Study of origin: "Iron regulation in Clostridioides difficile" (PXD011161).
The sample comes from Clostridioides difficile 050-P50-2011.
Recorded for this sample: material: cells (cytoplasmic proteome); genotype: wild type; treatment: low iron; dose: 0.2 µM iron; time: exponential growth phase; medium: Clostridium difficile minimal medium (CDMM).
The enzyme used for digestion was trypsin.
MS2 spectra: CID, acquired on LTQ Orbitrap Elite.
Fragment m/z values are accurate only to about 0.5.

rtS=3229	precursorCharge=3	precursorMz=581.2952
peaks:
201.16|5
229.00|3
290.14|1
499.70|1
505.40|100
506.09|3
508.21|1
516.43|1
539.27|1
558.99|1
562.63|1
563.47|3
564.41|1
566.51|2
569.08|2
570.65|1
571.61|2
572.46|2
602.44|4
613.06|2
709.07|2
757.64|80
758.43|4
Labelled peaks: 505.40 is y14³⁺, 757.64 is y14²⁺, 201.16 is a2, 602.44 is y11²⁺, 229.00 is b2
Candidate: DIPNVGDSAIKNLDDR
Conf.: fairly high
Modifications: none
Formula: C72H120N22O28
Intensity explained: 86%
Bonds covered: 2 of 15
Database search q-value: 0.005
From protein: DNA-directed RNA polymerase subunit beta (rpoB, Q18CF1)
Residues: 825-840
Neutral mass: 1740.864 Da
Residues whose order the peaks leave open: D1-I2, P3-V5, G6-R16